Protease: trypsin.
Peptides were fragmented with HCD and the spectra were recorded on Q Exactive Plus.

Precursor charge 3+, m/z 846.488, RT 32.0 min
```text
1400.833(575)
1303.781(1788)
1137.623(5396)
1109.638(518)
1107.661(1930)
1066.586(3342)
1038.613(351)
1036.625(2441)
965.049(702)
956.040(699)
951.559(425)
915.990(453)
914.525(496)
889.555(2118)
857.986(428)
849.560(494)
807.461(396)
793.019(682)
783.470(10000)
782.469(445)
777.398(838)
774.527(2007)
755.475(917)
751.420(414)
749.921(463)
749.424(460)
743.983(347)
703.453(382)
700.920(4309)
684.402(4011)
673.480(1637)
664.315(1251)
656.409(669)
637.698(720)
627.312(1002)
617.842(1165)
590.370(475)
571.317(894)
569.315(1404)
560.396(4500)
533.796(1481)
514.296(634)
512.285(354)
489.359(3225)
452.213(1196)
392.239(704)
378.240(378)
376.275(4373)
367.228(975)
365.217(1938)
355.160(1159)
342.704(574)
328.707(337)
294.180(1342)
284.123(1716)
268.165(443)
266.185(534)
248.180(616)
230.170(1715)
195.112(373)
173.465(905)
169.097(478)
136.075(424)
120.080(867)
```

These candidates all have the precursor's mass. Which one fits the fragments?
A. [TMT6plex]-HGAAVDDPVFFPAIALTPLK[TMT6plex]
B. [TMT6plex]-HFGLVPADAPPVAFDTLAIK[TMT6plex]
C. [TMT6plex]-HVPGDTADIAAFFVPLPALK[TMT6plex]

Candidate B, [TMT6plex]-HFGLVPADAPPVAFDTLAIK[TMT6plex]. Counting the matched b and y ions gives 4 for A, 25 for B and 4 for C.

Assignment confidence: high, 99%
Explained peaks: 120.080 F immonium, 169.097 internal-PA, 195.112 internal-PP, 230.170 whole tag, 268.165 internal-VPA, 284.123 internal-PAD, 294.180 internal-PPV, 342.704 b4^2, 355.160 internal-PADA, 365.217 internal-APPV, 367.228 b1, 376.275 y1, 392.239 b5^2, 452.213 internal-PADAP, 489.359 y2, 512.285 internal-PPVAF, 514.296 b2, 533.796 b8^2, 560.396 y3, 569.315 b9^2, 571.317 b3, 617.842 b10^2, 627.312 internal-PPVAFD, 656.409 a4, 673.480 y4, 684.402 b4, 700.920 y11^2, 751.420 b13^2, 755.475 a5, 774.527 y5, 783.470 b5, 889.555 y6, 951.559 b7, 1036.625 y7, 1066.586 b8, 1107.661 y8, 1137.623 b9, 1303.781 y10, 1400.833 y11